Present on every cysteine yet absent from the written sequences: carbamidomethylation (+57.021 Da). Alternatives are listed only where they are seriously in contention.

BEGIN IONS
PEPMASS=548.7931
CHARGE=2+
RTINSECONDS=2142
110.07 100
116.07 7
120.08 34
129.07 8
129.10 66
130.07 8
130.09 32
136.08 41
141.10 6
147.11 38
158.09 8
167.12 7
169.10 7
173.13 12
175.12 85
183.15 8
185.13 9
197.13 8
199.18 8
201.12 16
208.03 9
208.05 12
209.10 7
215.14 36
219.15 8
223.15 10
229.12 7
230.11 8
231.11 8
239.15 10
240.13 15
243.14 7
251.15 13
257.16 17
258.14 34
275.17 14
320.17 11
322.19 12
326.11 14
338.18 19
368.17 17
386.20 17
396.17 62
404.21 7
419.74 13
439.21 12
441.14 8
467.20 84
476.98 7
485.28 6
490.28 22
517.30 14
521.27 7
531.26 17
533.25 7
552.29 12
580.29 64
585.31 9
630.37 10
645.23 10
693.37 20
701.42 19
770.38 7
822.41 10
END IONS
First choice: [Gln->pyro-Glu]-QFHALIEQK
Confidence: almost certain
PTMs: cyclisation to pyroglutamate on the N-terminus | Chemical formula: C51H77N13O14 | Calculated monoisotopic mass: 1095.5713 Da | Precursor error: +0.3 ppm | Matched intensity: 64% | Bond coverage: 7 of 8 | Precursor neutral mass: 1095.572 Da
Labelled peaks: {"110.07": "immonium H", "120.08": "immonium F", "129.10": "y1-H2O", "130.09": "y1-NH3", "147.11": "y1", "185.13": "internal AL", "209.10": "internal HA", "215.14": "internal IE-CO", "231.11": "a2", "243.14": "internal IE", "257.16": "y2-H2O", "258.14": "y2-NH3", "275.17": "y2", "322.19": "internal HAL", "338.18": "b6-H2O²⁺", "368.17": "a3", "386.20": "y3-H2O", "396.17": "b3", "404.21": "y3", "419.74": "y7²⁺", "439.21": "a4", "467.20": "b4", "517.30": "y4", "552.29": "a5", "580.29": "b5", "630.37": "y5", "693.37": "b6", "701.42": "y6", "822.41": "b7"}

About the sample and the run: Cleavage enzyme: trypsin. Tandem mass spectra were obtained on Q Exactive by means of HCD fragmentation.